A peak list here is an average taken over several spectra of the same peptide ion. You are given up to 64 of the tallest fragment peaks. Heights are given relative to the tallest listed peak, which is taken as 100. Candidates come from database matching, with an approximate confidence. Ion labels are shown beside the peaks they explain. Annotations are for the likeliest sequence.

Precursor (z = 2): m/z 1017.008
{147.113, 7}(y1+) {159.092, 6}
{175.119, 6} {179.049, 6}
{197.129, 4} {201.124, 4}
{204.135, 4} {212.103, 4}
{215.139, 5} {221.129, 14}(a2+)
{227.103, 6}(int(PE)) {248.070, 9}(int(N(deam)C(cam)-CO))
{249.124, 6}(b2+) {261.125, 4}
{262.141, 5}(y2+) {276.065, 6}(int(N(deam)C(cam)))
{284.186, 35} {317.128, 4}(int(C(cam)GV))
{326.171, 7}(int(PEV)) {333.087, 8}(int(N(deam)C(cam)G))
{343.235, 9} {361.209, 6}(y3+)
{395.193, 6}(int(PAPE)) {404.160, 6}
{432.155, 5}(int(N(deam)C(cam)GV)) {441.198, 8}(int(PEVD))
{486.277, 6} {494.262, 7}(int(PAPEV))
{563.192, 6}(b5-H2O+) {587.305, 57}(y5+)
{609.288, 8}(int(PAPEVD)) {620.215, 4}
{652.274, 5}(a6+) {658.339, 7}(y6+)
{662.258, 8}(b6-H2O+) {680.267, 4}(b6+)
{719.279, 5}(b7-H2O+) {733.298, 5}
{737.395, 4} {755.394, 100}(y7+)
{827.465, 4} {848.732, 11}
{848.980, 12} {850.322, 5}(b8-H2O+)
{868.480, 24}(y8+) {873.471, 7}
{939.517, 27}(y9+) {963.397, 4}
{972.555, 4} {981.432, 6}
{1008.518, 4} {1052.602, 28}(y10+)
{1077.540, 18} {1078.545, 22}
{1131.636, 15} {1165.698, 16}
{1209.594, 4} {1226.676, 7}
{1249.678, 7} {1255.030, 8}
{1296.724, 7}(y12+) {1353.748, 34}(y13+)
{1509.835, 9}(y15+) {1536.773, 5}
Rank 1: TFN(deam)C(cam)GVGMIIALPAPEVDK
Probability correct: 99%
Modifications: deamidation on N3 and carbamidomethylation on C4 | Formula: C90H145N21O28S2 | Monoisotopic mass: 2032.0009 Da | Bond coverage: 13 of 18 | Protein: Phosphoribosylformylglycinamidine cyclo-ligase (purM, P08178) | Order not fixed by the main ion series: T1-F2, N3-C4, G5-V6, M8-I9, P15-E16

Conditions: The sample under study is from Escherichia coli. The technique used to fragment the peptides was HCD.